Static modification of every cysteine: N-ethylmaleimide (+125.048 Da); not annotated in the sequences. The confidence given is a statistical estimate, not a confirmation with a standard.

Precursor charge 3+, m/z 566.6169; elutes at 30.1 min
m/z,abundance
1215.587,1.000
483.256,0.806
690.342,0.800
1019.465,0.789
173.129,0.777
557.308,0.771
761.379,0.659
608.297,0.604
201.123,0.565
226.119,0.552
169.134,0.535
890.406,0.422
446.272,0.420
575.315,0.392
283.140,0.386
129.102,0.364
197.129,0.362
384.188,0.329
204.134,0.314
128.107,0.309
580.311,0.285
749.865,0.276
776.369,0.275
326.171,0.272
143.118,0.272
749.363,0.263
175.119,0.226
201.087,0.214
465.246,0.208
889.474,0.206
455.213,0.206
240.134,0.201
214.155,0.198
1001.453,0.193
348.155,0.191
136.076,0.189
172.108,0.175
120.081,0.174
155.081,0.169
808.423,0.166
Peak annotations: 204.134 (y2 +GK) | 446.272 (y3 +K[GG]) | 575.315 (y4 +E) | 690.342 (y5 +D) | 761.379 (y6 +A) | 1019.465 (y8 +EE) | 1215.587 (y10 +PV) | 608.297 (y10²⁺) | 749.363 (y13²⁺ +GPQ) | 201.123 (b2 +VT) | 483.256 (b5 +GPQ) | 580.311 (b6 +P) | 808.423 (b8 +VE) | 776.369 (b14²⁺) | 129.102 (y1-H2O) | 557.308 (y4-H2O) | 1001.453 (y8-H2O) | 240.134 (b3-H2O) | 465.246 (b5-H2O) | 173.129 (a2) | 155.081 (internal GP) | 169.134 (internal PV-CO) | 197.129 (internal PV) | 201.087 (internal EA) | 226.119 (internal PQ) | 283.140 (internal GPQ) | 326.171 (internal PVE) | 384.188 (internal TGPQ) | 455.213 (internal PVEE) | 749.865 (y13²⁺ iso1)
Likeliest peptide: VTGPQPVEEADEK[GG]GK (prob. 0.99)
Elemental formula: C71H116N20O28
Calculated monoisotopic mass: 1696.8268 Da
Matched intensity: 85%
From protein: Arrestin C-terminal-like domain-containing protein (arrd-25, Q17624)
Location: 351-365
Organism: Caenorhabditis elegans
Order not shown by the fragments: V1-T2, G3-Q5

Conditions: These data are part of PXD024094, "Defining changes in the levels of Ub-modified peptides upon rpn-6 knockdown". Source species: Caenorhabditis elegans. Sample conditions: material: whole worms; genotype: wild type; time: day 5 of adulthood; extract: diGly (K-ε-GG) peptide enrichment; treatment: rpn-6 RNAi. Proteins were subjected to digestion with trypsin. Data were collected with HCD fragmentation on Q Exactive HF.